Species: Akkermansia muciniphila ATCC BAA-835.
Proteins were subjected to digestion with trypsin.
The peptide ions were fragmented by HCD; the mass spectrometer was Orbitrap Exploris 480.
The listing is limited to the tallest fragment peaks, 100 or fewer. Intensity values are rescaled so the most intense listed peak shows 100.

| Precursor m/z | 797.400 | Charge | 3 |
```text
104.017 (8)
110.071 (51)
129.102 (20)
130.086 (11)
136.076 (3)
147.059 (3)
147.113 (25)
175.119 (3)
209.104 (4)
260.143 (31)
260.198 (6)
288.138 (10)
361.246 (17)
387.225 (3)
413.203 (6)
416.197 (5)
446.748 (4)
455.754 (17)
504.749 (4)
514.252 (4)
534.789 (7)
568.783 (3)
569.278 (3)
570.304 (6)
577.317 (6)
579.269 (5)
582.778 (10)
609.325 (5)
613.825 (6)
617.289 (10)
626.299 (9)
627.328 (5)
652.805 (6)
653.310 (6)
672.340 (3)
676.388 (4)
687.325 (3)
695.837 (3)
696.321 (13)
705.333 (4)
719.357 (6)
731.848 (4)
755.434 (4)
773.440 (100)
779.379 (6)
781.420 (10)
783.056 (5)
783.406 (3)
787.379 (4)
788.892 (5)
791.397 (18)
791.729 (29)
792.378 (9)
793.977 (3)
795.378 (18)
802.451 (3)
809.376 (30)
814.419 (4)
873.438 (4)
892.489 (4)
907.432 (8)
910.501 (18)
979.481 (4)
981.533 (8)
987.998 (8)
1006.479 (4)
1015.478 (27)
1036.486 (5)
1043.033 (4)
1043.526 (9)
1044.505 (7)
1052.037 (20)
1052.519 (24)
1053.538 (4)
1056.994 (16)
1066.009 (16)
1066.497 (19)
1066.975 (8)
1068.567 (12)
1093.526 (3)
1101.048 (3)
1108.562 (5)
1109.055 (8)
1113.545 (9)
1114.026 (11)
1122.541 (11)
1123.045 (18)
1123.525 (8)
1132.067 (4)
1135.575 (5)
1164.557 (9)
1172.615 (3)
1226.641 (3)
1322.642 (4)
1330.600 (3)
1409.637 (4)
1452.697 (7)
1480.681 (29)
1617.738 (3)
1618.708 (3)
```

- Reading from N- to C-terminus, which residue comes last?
  Lysine, K.

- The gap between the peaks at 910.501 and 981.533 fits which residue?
  The spacing comes out at 71.032. That corresponds to alanine (A), residue mass 71.037.

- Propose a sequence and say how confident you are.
  C(pam)IQTAREYGASASAHPVTDTLK [90%]

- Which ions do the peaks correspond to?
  {"immonium H": 110.071, "y1-H2O": 129.102, "y1-NH3": 130.086, "immonium Y": 136.076, "a1": 147.059, "y1": 147.113, "int. AH": 209.104, "a2": 260.143, "y2": 260.198, "b2": 288.138, "y3": 361.246, "y7²⁺": 387.225, "int. PVTD": 413.203, "b3": 416.197, "y8-H2O²⁺": 446.748, "y8²⁺": 455.754, "int. PVTDT": 514.252, "y10²⁺": 534.789, "y11²⁺": 570.304, "y5": 577.317, "b10²⁺": 582.778, "y12²⁺": 613.825, "b11-H2O²⁺": 617.289, "b11²⁺": 626.299, "b12-H2O²⁺": 652.805, "b12-NH3²⁺": 653.310, "y6": 676.388, "b13-H2O²⁺": 696.321, "b13²⁺": 705.333, "b14-H2O²⁺": 731.848, "y7-H2O": 755.434, "y7": 773.440, "prec-H2O³⁺": 791.397, "prec-NH3³⁺": 791.729, "b15²⁺": 809.376, "b7": 873.438, "y8-H2O": 892.489, "b17²⁺": 907.432, "y8": 910.501, "y19-NH3²⁺": 979.481, "y9": 981.533, "y19²⁺": 987.998, "b19-H2O²⁺": 1006.479, "b19²⁺": 1015.478, "b8": 1036.486, "y20-H2O²⁺": 1043.033, "y20-NH3²⁺": 1043.526, "y20²⁺": 1052.037, "b20-H2O²⁺": 1056.994, "b20²⁺": 1066.009, "y10": 1068.567, "b9": 1093.526, "y21²⁺": 1108.562, "y21²⁺ M+1": 1109.055, "b21-H2O²⁺": 1113.545, "b21-NH3²⁺": 1114.026, "b21²⁺": 1122.541, "b21²⁺ M+1": 1123.045, "b10": 1164.557, "y12": 1226.641, "b13": 1409.637, "a14": 1452.697, "b14": 1480.681, "b15": 1617.738}

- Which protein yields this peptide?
  2-C-methyl-D-erythritol 4-phosphate cytidylyltransferase (Amuc_0068, B2ULC4), residues 116 to 137.

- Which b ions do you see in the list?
  b2, b3, b7, b8, b9, b10, b11, b13, b14, b15, b17, b19, b20 and b21.

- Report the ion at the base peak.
  m/z 773.440 is labelled y7, which refers to the last 7 residues (PVTDTLK), charge 1+.

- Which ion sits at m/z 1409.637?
  The peak at m/z 1409.637 comes from b13, that is, the first 13 residues (CIQTAREYGASAS), charge 1+.